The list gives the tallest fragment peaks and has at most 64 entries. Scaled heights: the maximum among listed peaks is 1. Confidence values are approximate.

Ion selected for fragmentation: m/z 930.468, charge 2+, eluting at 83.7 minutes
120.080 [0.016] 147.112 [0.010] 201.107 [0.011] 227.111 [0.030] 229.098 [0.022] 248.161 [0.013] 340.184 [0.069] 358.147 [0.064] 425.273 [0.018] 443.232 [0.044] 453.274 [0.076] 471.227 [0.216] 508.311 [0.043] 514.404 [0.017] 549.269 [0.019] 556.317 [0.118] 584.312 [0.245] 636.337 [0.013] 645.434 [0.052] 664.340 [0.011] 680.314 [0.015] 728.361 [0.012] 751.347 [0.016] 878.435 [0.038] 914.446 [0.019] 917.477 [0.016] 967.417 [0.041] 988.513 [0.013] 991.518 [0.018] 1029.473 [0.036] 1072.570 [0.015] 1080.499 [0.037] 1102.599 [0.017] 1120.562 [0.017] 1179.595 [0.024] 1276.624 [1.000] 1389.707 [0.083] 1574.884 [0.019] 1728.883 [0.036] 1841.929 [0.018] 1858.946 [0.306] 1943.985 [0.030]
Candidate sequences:
1. MPELIPVLSEAMWDTK (prob. 99%)
Molecular formula: C84H134N18O25S2 | Monoisotopic mass: 1858.9209 Da | Share of listed intensity explained: 70% | Backbone bonds with an ion: 12 of 15 | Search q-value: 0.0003 | Observed mass: 1858.921 Da | Stretches of unproven order: P6-V7, S9-E10, W13-D14
Assigned peaks: y1 at 147.112; y2 at 248.161; y4 at 549.269; y5 at 680.314; y6 at 751.347; y8 at 967.417; y9 at 1080.499; y11 at 1276.624; y12 at 1389.707; y15 at 1728.883; b2 at 229.098; b3 at 358.147; b4 at 471.227; b5 at 584.312; a2 at 201.107; a4 at 443.232; a5 at 556.317; PELI internal at 453.274

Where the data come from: Digestion: trypsin.